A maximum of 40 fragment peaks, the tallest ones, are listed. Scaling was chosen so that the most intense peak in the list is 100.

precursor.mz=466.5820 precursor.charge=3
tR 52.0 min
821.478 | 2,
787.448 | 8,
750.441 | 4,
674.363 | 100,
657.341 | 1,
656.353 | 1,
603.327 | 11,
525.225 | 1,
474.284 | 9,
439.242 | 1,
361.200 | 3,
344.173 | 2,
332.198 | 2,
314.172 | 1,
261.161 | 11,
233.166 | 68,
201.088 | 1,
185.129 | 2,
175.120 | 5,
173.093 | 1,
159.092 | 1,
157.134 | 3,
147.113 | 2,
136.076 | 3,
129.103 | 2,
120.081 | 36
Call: EALDKAYEAFLK (0.90)
Chemical formula: C65H100N14O20; Precursor mass error: +0.2 ppm; Explained intensity: 16%; Bond coverage: 3 of 11; Measured neutral mass: 1396.724 Da
Matched peaks: immonium F (120.081), y1-H2O (129.103), immonium Y (136.076), y1 (147.113), a2 (173.093), b2 (201.088), b3 (314.172)

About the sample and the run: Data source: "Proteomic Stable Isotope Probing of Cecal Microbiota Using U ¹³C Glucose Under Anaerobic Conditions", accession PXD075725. Conditions of this sample: organism: mouse cecal microbiota; treatment: 100% U-13C glucose labelling; medium: deoxygenated M9 medium with 0.3 g/L sodium thioglycolate; setting: anaerobic incubation. Proteins were proteolysed with trypsin. Instrument: Orbitrap Fusion Lumos (fragmentation by HCD).